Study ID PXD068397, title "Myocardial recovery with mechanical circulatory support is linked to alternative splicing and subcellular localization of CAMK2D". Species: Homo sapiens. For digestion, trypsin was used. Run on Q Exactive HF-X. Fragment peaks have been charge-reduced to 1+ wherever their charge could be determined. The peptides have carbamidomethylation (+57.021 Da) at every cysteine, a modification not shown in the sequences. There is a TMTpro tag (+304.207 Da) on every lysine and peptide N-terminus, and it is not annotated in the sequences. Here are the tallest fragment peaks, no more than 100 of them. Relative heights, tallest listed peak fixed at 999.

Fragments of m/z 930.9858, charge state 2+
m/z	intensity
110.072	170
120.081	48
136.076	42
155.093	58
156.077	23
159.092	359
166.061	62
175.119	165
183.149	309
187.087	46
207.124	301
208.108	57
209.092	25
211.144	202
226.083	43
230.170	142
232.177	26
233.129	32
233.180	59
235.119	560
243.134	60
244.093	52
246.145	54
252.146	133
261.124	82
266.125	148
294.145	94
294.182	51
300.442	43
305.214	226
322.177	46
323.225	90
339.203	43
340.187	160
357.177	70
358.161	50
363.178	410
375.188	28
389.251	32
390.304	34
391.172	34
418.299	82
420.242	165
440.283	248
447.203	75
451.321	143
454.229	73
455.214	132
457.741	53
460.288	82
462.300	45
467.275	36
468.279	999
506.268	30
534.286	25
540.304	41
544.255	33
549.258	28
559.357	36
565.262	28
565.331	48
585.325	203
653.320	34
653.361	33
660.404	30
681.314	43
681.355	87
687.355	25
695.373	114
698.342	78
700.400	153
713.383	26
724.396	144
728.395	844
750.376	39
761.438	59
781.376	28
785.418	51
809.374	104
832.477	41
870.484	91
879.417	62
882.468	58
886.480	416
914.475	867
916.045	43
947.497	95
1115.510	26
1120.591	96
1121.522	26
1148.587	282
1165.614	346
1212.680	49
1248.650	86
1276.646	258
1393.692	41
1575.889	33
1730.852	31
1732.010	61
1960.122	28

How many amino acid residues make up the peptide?
12 residues in total.

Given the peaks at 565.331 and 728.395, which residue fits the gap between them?
The two peaks differ by 163.064; this matches tyrosine (Y), residue mass 163.063.

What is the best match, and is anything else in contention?
YPYWPHQPIENL
Certainty: 0.99

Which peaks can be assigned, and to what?
ion	m/z
b1	468.279
b4	914.475
b3	728.395
internal PH	235.119
a4	886.480
internal PHQ	363.178
imm. W	159.092
internal PI-CO	183.149
internal PH-CO	207.124
b6	1148.587
b7	1276.646
a1	440.283
intact tag	305.214
y5	585.325
internal PI	211.144
imm. H	110.072
internal PIE	340.187
a3	700.400
internal HQ	266.125
y6-H2O	695.373
internal PYWPHQ	809.374
a6	1120.591
y8	947.497
a7	1248.650
internal PY	261.124
internal PYW	447.203
internal PIEN	454.229
y3-H2O	357.177
internal IE	243.134
y2	246.145
internal EN	244.093
y3-NH3	358.161
b2	565.331
internal PIE-H2O	322.177
internal PYWPH	681.314
internal EN-H2O	226.083
internal QPI	339.203
imm. Y	136.076
y11	1393.692
internal PYWP	544.255
internal PY-CO	233.129
internal WPHQ	549.258
y3	375.188
y6	713.383
b8^2+	687.355